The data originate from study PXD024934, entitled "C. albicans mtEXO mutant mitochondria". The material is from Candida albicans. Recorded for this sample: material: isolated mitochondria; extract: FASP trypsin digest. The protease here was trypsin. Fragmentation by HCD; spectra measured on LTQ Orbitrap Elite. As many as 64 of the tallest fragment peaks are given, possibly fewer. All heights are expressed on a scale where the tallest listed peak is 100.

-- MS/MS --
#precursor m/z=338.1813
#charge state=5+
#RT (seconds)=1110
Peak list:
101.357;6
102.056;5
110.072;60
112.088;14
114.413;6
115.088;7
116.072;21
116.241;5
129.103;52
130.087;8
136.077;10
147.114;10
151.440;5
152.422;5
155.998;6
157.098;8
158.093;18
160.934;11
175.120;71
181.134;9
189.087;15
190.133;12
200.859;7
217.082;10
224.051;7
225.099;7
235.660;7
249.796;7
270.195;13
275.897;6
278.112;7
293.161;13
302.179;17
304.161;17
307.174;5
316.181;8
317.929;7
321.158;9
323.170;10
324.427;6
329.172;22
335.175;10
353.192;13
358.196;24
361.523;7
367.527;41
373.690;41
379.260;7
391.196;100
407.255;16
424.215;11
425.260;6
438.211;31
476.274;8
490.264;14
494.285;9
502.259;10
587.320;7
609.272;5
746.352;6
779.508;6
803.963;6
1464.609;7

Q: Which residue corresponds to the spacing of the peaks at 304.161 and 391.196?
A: Delta = 87.035; match: serine (S) (residue mass 87.032).

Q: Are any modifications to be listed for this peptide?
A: The answer is no.

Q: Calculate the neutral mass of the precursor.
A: That works out to 1685.870 Da: (m/z − 1.00728) × 5.

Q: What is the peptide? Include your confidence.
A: RLHSHDEKPPVSER, secure, 99%

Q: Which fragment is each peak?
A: 391.196 -> y3, 175.120 -> y1, 110.072 -> imm. H, 373.690 -> b6^2+, 367.527 -> b9^3+, 438.211 -> b7^2+, 158.093 -> y1-NH3, 304.161 -> y2, 407.255 -> b3, 189.087 -> int(SE-CO), 490.264 -> y4, 112.088 -> imm. R-NH3, 270.195 -> b2, 335.175 -> b8^3+, 502.259 -> b8^2+, 217.082 -> int(SE), 494.285 -> b4, 476.274 -> b4-H2O, 225.099 -> int(HS), 379.260 -> a3, 587.320 -> y5, 102.056 -> imm. E, 307.174 -> b5-H2O^2+